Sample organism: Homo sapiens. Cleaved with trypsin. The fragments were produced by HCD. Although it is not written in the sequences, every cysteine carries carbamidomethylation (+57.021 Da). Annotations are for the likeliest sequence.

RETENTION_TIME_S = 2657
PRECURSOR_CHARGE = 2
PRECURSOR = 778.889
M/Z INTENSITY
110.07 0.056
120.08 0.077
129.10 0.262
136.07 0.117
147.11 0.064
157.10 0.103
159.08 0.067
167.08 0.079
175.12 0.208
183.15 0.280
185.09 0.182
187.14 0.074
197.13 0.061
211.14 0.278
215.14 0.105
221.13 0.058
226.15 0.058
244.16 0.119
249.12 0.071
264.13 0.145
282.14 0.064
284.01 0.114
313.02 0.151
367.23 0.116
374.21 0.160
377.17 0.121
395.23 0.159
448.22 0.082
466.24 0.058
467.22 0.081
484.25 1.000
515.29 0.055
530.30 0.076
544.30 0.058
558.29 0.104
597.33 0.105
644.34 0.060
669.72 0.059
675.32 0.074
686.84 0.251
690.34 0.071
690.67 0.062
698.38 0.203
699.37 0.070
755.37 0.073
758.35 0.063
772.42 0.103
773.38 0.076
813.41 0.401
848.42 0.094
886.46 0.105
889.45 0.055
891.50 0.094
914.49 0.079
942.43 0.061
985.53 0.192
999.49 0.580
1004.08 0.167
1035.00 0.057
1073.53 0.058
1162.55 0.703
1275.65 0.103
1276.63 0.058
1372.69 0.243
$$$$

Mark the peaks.
y1 at 175.12 | y4 at 484.25 | y5 at 597.33 | y6 at 698.38 | y7 at 813.41 | y8 at 999.49 | y9 at 1162.55 | y10 at 1275.65 | y11 at 1372.69 | y11^2 at 686.84 | b2 at 185.09 | b3 at 282.14 | b4 at 395.23 | b5 at 558.29 | b9 at 1073.53 | y4-18 at 466.24 | y4-17 at 467.22 | b2-18 at 167.08 | b3-18 at 264.13 | b8-18 at 942.43 | a2 at 157.10 | a4 at 367.23 | a5 at 530.30 | PI-28 internal at 183.15 | TI-28 internal at 187.14 | TI-18 internal at 197.13 | PI internal at 211.14 | TI internal at 215.14 | PIY internal at 374.21 | Y immonium at 136.07

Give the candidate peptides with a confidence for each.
{"PSPIYWDTIPPDR": 0.99}

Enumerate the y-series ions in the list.
y1, y4, y5, y6, y7, y8, y9, y10 and y11.